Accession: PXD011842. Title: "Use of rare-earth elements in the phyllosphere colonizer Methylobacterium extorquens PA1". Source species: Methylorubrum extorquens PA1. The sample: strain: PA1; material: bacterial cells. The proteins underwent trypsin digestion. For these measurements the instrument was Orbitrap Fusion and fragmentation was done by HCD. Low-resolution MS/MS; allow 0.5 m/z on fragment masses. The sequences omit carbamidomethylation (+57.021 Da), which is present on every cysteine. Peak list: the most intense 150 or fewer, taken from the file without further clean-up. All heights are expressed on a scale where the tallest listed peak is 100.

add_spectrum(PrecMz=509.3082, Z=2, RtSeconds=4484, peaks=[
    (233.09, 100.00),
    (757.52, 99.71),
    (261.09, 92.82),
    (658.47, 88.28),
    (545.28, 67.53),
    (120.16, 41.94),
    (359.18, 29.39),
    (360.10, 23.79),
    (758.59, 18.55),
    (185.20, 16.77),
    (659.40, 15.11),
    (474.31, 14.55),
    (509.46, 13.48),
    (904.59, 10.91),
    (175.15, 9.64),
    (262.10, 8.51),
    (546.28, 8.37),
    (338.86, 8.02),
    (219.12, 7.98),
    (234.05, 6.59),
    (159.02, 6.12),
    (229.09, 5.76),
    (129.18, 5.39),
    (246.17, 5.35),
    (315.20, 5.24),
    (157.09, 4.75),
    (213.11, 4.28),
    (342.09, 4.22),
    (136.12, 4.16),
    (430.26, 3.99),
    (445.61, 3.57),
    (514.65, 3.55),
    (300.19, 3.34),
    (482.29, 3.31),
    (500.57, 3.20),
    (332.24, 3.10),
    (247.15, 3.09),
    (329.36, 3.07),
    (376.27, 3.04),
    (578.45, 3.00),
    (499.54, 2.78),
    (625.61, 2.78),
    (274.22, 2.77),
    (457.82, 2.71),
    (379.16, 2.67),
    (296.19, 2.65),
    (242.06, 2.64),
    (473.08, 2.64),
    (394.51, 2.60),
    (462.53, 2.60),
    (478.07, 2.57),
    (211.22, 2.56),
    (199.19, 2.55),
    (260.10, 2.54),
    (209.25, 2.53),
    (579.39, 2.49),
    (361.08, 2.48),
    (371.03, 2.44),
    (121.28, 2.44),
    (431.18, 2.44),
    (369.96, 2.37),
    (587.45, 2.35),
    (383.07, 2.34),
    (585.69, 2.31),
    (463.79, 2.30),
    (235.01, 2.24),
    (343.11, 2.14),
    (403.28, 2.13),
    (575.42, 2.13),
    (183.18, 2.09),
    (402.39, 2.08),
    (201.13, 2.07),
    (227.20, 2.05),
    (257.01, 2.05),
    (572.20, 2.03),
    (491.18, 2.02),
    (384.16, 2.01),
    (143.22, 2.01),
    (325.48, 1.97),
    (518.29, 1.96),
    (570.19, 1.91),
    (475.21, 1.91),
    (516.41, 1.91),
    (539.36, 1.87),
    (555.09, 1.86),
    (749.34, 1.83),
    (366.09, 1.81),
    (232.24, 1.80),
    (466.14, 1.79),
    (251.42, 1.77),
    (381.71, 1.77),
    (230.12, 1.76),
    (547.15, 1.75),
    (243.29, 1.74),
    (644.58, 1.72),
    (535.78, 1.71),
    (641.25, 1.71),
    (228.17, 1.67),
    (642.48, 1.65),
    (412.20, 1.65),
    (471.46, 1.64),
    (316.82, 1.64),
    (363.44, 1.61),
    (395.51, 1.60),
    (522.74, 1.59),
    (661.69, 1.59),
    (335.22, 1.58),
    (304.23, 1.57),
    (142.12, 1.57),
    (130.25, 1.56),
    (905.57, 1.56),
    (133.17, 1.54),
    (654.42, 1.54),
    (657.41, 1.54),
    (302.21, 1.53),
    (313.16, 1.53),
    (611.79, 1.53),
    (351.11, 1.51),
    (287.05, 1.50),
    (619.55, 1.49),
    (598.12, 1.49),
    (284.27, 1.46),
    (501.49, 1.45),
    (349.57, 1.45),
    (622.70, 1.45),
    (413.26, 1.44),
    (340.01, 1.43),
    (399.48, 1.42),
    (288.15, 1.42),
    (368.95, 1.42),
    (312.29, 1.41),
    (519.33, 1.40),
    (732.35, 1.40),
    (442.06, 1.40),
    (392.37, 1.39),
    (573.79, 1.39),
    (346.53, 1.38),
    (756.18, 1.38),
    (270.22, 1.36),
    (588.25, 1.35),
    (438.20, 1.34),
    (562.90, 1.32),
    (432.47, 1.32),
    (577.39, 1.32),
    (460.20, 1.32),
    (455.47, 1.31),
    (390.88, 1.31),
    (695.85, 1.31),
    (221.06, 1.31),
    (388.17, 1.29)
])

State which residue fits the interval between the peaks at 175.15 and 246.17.
The spacing comes out at 71.02. That corresponds to alanine (A), residue mass 71.04.

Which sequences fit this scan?
LFVLADLAR (confidence 0.99)

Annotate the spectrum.
y1 at 175.15, y2 at 246.17, y3 at 359.18, y4 at 474.31, y5 at 545.28, y6 at 658.47, y7 at 757.52, y8 at 904.59, b2 at 261.09, b6 at 659.40, y1-H2O at 157.09, a2 at 233.09, a3 at 332.24, Imm-F at 120.16, y4 iso1 at 475.21, y5 iso1 at 546.28, y7 iso1 at 758.59, y8 iso1 at 905.57

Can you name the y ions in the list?
y1, y2, y3, y4, y5, y6, y7 and y8.

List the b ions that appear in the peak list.
b2 and b6.

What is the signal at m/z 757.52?
The peak at m/z 757.52 is y7: the last 7 residues (VLADLAR), charge 1+.

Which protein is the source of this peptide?
Polysaccharide biosynthesis enzyme WcbI domain-containing protein (BK022_00500, A0A1S1PAU5), residues 191 to 199 (not unique: other genes encoding it, 1).